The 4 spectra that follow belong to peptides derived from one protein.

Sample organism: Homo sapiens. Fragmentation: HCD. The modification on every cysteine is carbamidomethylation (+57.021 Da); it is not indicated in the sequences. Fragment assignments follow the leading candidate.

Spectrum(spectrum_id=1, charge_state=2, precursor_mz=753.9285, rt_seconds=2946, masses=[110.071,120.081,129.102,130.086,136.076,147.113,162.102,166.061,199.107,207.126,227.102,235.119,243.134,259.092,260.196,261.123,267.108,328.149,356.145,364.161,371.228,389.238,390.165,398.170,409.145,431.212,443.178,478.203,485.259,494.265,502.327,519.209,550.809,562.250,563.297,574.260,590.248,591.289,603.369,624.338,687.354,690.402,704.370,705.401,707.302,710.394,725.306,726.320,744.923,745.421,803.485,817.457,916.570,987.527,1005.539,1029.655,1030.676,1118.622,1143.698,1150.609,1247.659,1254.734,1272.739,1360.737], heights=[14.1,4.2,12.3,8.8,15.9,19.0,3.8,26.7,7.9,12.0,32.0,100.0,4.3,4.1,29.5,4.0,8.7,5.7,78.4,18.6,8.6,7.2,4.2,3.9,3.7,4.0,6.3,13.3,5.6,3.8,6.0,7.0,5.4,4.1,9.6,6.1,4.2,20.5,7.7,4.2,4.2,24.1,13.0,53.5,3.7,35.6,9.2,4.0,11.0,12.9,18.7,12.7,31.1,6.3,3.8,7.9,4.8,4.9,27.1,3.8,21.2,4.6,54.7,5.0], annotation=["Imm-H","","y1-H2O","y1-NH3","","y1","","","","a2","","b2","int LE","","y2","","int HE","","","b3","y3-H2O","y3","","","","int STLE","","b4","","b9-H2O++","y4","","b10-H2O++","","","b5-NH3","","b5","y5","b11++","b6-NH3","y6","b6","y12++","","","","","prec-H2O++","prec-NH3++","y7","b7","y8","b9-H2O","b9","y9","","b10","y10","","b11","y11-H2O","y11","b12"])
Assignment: PHENILLSTLEIK
Estimated confidence: confident, 99%

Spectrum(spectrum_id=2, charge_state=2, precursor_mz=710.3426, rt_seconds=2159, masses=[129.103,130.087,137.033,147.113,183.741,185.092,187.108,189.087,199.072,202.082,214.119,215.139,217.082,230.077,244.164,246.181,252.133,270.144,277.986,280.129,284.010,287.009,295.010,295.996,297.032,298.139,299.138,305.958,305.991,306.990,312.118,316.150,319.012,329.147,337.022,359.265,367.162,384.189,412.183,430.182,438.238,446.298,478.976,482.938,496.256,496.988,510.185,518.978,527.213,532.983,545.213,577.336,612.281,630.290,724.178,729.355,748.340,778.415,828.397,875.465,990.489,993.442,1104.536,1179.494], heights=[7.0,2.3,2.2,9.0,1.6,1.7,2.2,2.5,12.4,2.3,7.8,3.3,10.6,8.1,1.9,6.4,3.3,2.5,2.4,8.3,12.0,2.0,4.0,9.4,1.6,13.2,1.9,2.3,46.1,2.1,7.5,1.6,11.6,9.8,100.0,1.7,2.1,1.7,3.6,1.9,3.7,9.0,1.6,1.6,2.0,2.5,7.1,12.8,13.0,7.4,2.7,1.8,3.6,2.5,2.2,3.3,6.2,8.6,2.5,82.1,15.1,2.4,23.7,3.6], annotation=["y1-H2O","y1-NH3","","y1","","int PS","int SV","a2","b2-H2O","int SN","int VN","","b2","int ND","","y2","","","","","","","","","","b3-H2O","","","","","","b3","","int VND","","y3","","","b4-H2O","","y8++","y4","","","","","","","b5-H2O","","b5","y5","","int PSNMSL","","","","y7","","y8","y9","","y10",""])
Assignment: Q(deam)SVNDPSNMSLVK
Estimated confidence: confident, 99%

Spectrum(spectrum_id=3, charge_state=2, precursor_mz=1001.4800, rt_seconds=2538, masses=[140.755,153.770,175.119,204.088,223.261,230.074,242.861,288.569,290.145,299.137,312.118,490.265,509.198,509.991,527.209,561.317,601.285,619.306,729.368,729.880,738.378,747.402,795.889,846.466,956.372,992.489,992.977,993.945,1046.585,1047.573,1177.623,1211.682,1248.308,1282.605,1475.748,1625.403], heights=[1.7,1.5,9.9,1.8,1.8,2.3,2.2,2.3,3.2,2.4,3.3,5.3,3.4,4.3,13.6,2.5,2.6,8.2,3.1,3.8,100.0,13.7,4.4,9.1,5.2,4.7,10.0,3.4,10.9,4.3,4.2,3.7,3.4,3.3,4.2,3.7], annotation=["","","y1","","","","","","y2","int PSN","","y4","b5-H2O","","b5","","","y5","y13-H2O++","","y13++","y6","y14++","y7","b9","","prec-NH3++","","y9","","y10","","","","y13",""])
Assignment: (pyro)-QSVNDPSNMSLVKETVDR
Estimated confidence: confident, 99%

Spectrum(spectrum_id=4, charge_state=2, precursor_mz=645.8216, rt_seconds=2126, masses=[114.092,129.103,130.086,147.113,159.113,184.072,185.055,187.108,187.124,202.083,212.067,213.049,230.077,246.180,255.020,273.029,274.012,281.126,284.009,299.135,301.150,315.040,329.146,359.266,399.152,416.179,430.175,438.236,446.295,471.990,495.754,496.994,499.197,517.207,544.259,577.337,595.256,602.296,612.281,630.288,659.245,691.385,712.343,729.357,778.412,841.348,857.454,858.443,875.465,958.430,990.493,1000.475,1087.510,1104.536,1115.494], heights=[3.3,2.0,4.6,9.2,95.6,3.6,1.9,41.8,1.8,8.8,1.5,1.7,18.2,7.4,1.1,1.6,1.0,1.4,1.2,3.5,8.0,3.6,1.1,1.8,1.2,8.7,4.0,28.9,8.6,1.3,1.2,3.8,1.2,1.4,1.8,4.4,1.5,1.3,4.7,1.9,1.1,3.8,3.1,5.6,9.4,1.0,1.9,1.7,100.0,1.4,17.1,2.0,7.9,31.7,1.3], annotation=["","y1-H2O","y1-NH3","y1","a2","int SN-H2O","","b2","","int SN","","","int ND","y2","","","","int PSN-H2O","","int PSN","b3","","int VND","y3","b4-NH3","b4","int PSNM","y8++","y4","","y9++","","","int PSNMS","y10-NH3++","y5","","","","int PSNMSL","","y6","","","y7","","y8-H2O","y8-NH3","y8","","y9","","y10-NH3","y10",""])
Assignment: SVNDPSNMSLVK
Estimated confidence: confident, 99%

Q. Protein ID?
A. Gamma-aminobutyric acid receptor subunit beta-2 (GABRB2, P47870).

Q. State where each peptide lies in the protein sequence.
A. QSVNDPSNMSLVK (25-37), QSVNDPSNMSLVKETVDR (25-42), SVNDPSNMSLVK (26-37), PHENILLSTLEIK (400-412).

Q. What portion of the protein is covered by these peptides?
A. The peptides include 31 of the 512 residues of the protein (6%).